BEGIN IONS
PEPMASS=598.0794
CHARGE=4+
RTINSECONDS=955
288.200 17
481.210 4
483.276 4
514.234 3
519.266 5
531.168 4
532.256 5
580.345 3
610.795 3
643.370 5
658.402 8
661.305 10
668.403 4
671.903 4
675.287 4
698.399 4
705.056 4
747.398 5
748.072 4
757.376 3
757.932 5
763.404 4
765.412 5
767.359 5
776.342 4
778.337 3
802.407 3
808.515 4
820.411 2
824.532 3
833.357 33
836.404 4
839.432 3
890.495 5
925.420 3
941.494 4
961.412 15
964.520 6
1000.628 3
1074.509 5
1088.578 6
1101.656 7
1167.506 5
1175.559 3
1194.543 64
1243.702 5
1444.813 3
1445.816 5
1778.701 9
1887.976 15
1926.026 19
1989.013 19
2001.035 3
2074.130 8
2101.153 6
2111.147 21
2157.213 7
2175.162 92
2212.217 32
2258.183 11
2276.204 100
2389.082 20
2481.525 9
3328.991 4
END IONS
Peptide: LTTM[+15.9949]LLRIKKTIQGDEEDLR [99%]
Modifications: oxidation on M4; Molecular formula: C102H181N29O34S; Theoretical neutral mass: 2388.3046 Da; Mass error: -6.8 ppm; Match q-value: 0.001; From protein: Alpha-soluble NSF attachment protein (Napa, P54921); Residues: 276-295; Measured neutral mass: 2388.288 Da; Order not shown by the fragments: M4-K10, E16-D18, L19-R20
Annotated peaks:
288.20 y2
481.21 y8++
658.40 b11++
661.31 y5
776.34 y6
833.36 y7
961.41 y8
1074.51 y9
1175.56 y10
2074.13 y17
2111.15 y18-CH4SO
2175.16 y18
2212.22 y19-CH4SO
2258.18 y19-H2O
2276.20 y19

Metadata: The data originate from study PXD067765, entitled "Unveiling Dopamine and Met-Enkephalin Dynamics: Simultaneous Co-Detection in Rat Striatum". Origin (species): Rattus norvegicus. Sample conditions: material: striatal slice releasate; extract: C18 microbead capture. No protease step here; the peptides were measured undigested. Mass spectrometer used: timsTOF Pro 2.